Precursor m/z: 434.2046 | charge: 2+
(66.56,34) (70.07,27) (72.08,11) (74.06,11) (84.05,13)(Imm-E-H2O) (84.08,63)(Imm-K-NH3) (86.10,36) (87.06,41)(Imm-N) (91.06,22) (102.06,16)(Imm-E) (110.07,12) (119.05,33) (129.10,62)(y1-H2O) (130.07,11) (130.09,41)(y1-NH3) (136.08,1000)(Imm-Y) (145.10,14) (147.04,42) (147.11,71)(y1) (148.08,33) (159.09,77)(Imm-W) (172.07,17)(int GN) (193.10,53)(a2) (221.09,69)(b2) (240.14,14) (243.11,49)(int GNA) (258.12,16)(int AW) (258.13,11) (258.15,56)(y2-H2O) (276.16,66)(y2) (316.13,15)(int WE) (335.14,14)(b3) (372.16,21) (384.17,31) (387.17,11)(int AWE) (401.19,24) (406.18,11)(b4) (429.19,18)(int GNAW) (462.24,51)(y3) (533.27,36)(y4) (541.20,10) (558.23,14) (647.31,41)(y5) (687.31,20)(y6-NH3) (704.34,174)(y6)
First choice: YGNAWEK
Confidence: 99%
Formula: C40H54N10O12 | Intensity explained: 84% | Cleavages seen: 6 of 6 | Order not shown by the fragments: none

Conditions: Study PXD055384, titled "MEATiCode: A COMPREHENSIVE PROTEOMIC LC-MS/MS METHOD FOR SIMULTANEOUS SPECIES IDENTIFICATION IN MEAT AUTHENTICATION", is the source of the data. Sample conditions: extract: ammonium bicarbonate protein extract, tryptic digest. enzyme=trypsin. Which instrument and fragmentation? Q Exactive and HCD.